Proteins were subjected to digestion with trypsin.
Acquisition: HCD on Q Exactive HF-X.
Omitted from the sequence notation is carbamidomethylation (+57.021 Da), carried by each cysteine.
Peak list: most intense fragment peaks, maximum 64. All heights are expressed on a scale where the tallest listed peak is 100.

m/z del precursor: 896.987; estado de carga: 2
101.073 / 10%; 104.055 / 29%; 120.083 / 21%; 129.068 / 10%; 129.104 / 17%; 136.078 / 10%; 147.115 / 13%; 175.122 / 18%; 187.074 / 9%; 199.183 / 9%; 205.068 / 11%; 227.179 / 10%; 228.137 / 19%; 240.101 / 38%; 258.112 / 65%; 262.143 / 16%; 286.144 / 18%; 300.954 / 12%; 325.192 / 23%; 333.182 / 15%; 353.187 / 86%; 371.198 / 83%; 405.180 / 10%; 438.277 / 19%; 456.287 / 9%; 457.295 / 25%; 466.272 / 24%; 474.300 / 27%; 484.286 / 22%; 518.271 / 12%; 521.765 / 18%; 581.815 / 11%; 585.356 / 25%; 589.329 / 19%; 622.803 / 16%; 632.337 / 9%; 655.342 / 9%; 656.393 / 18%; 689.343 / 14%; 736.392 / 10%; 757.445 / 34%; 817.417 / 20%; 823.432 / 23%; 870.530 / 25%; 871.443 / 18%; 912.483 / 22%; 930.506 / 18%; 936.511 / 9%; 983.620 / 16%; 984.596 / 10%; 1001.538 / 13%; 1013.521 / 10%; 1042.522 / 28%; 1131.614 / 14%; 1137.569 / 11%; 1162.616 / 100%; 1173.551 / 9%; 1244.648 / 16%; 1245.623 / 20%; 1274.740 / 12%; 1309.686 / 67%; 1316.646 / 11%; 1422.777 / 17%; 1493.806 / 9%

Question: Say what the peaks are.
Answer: immonium Q = 101.073 | immonium F = 120.083 | y_1-H2O = 129.104 | y_1 = 147.115 | internal LI-CO = 199.183 | internal LI = 227.179 | b_2-H2O = 240.101 | b_2 = 258.112 | y_2 = 262.143 | b_3-H2O = 353.187 | b_3 = 371.198 | y_4-H2O = 456.287 | b_4-H2O = 466.272 | y_4 = 474.300 | b_4 = 484.286 | y_10(2+) = 581.815 | y_5 = 589.329 | y_11(2+) = 655.342 | y_6 = 736.392 | y_7 = 823.432 | y_8 = 936.511 | y_10 = 1162.616 | y_11 = 1309.686 | y_12 = 1422.777

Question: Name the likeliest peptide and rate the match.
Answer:
  EQLIFPEISFDLVDK, near certain, 99%
Likely interfering peptide: ADVQTM[+15.9949]AMGMAASMGSFLLTAGAPGKR/3 at m/z 896.11, with y_1 = 175.122 | b_2 = 187.074 | b_3 = 286.144 | y_4 = 457.295 | y_6 = 585.356 | y_7 = 656.393 | y_8 = 757.445 | y_9 = 870.530 | y_10 = 983.620 | y_13 = 1274.740